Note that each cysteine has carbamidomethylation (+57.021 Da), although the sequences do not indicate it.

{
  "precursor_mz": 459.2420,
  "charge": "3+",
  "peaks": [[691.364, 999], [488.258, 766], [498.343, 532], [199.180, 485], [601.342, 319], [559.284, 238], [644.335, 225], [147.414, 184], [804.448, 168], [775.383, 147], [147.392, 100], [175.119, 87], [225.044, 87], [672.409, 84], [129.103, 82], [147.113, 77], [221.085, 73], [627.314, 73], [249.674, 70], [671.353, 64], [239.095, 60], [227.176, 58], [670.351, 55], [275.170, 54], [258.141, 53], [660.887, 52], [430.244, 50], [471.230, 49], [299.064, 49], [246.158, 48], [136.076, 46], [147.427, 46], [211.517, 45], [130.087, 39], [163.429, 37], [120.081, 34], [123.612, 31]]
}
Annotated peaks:
* 175.119 = y1+
* 246.158 = y2+
* 488.258 = y4+
* 601.342 = y5+
* 644.335 = b6+
* 775.383 = b7+
* 471.230 = y4-NH3+
* 627.314 = b6-NH3+
Match: KINSSNMLNQAR
Confidence: 90%
Monoisotopic mass: 1374.7038 Da
Error: +0.3 ppm
Bonds covered: 5 of 11
Species: Trichoplusia ni
Neutral mass: 1374.704 Da
Order not fixed by the main ion series: K1-N6, N9-Q10

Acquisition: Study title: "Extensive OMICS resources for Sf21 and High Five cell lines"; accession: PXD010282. The study covers Spodoptera frugiperda and Trichoplusia ni. Conditions of this sample: strain: High Five; material: cells; extract: tryptic peptides, high pH reversed-phase prefractionated; method: MaxQuant Andromeda peak list, HCD FTMS. Proteolytic enzyme: trypsin. Multiply charged fragments may be listed at their singly charged m/z, since the data were charge-deconvoluted.